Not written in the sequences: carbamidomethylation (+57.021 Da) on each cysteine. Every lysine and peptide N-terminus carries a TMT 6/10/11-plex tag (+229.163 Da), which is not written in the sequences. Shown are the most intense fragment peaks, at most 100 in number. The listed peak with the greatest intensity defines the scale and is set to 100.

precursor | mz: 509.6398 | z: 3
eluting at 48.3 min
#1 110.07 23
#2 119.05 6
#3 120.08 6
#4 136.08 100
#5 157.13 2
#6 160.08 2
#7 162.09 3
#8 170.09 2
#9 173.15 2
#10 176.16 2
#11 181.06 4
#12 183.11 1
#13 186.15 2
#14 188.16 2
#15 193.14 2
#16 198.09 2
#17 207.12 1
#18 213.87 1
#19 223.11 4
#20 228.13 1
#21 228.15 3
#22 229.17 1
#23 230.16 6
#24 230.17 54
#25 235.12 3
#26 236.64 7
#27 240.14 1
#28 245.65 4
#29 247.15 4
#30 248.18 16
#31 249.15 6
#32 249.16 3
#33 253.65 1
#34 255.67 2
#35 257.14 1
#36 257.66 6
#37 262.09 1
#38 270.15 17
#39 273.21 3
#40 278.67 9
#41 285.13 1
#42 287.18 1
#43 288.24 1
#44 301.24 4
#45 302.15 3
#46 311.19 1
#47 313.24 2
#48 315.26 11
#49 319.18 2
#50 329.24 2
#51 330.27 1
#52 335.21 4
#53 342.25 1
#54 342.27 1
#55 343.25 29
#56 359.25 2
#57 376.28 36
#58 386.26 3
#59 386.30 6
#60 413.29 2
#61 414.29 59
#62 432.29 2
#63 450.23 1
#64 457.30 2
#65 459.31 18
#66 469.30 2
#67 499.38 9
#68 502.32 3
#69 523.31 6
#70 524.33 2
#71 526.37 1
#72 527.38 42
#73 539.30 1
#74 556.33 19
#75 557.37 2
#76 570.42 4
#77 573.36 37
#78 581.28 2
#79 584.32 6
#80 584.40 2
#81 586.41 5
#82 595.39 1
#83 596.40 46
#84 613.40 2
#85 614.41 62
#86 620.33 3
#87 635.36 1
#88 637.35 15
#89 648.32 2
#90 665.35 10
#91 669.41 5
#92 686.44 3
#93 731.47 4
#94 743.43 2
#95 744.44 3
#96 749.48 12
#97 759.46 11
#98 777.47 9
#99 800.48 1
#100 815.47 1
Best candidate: LAISYINM[Oxidation]K, confident
Modifications: oxidation on M8; Precursor error: +2.1 ppm; Backbone bonds with an ion: 8 of 8; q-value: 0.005; Protein: Hsp70-Hsp90 organising protein (HOP, Q8ILC1); Position in protein: 324-332; Measured neutral mass: 1525.898 Da; Stretches of unproven order: none
Fragment ions: 136.08 -> Y immonium; 228.13 -> internal-IN; 230.17 -> tag ion; 253.65 -> y2-NH3(2+); 262.09 -> internal-NM[Oxidation]; 287.18 -> y3-CH4SO(2+); 315.26 -> a1; 319.18 -> y3(2+); 343.25 -> b1; 359.25 -> y1-NH3; 376.28 -> y1; 386.30 -> a2; 414.29 -> b2; 459.31 -> y2-CH4SO; 499.38 -> a3; 523.31 -> y2; 527.38 -> b3; 573.36 -> y3-CH4SO; 586.41 -> a4; 596.40 -> b4-H2O; 614.41 -> b4; 620.33 -> y3-NH3; 637.35 -> y3; 686.44 -> y4-CH4SO; 749.48 -> a5; 759.46 -> b5-H2O; 777.47 -> b5

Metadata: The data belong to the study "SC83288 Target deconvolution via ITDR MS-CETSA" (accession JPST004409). Species sampled: Plasmodium falciparum. Recorded for this sample: run type: fraction series; material: live cells; treatment: SC83288 dose series and vehicle (DMSO); thermal challenge temperature: 37 °C; TMT channels: 10-point SC83288 concentration range and DMSO; fraction: 8. The proteins underwent trypsin digestion. Recorded with HCD fragmentation (instrument: Q Exactive).